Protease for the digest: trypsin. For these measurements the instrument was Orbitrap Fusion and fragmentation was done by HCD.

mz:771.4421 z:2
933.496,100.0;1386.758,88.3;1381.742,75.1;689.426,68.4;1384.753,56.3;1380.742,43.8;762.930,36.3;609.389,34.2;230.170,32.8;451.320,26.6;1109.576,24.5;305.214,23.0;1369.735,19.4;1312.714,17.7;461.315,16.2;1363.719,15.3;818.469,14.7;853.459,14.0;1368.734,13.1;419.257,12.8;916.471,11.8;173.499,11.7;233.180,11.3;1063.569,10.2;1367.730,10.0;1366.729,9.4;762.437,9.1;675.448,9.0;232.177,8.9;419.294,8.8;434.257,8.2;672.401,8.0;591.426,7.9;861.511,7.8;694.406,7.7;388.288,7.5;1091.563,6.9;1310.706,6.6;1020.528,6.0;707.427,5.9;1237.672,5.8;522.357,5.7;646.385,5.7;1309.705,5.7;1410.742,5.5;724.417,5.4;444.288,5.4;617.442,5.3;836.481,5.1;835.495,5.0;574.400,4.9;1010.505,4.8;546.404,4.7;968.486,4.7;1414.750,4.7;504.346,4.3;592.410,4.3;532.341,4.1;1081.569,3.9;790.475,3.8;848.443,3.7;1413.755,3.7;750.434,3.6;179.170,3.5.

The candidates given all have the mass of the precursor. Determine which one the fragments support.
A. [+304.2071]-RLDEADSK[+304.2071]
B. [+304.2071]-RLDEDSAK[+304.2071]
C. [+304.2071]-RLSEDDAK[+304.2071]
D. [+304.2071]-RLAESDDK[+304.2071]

Choice B ([+304.2071]-RLDEDSAK[+304.2071]). In terms of matched b and y ions, the counts are 10 for A, 14 for B, 9 for C and 7 for D.

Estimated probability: 99%
Peak labels: whole tag = 305.214; y1 = 451.320; b1 = 461.315; y2-H2O = 504.346; y2 = 522.357; a2 = 546.404; b2 = 574.400; y3 = 609.389; b3-NH3 = 672.401; b3 = 689.426; y4 = 724.417; p-H2O^2 = 762.437; p-NH3^2 = 762.930; a4 = 790.475; b4 = 818.469; y5 = 853.459; b5-NH3 = 916.471; b5 = 933.496; y6 = 968.486; b6 = 1020.528; y7-H2O = 1063.569; y7 = 1081.569; b7 = 1091.563